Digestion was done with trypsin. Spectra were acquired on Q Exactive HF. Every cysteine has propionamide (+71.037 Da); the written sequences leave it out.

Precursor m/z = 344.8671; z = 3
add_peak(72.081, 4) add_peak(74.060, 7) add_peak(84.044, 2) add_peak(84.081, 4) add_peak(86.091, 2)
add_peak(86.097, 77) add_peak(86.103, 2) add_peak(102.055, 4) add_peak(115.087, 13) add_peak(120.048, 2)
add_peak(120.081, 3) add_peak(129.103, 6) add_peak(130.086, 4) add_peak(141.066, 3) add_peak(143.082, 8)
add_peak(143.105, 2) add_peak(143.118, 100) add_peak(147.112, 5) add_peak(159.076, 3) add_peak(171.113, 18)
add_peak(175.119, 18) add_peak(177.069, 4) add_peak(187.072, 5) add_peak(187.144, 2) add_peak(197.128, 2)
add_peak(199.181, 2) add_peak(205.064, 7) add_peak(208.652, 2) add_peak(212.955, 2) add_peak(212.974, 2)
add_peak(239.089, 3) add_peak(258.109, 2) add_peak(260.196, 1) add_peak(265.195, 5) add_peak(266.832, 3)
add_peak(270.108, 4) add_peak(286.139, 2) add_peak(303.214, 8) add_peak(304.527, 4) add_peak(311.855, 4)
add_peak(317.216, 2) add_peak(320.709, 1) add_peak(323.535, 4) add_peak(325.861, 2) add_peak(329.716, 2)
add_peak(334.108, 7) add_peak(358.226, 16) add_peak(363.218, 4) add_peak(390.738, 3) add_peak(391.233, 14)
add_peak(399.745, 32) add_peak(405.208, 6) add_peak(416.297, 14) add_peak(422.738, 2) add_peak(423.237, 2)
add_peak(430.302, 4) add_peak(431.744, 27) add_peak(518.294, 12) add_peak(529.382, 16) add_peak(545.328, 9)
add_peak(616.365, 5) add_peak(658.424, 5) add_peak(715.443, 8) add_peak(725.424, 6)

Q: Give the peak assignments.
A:
175.119	y(1)+ +R
303.214	y(2)+ +K
416.297	y(3)+ +I
208.652	y(3)++
529.382	y(4)+ +I
265.195	y(4)++
658.424	y(5)+ +E
329.716	y(5)++
715.443	y(6)+ +G
358.226	y(6)++
431.744	y(7)++ +M[+15.9949]
325.861	y(8)+++ +L
171.113	b(2)+ +GL
320.709	y(5)-H2O++
399.745	y(7)-CH4SO++
422.738	y(7)-H2O++
143.118	a(2)+
323.535	parent-CH4SO+++
159.076	int. GE-CO
177.069	int. M[+15.9949]G-CO
187.072	int. GE
205.064	int. M[+15.9949]G
334.108	int. M[+15.9949]GE
84.044	E-H2O immonium
84.081	K-NH3 immonium
86.097	L/I immonium
102.055	E immonium
423.237	y(7)-H2O++ iso1

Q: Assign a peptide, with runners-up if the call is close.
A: {"GLM[+15.9949]GEIIKR": "99%"}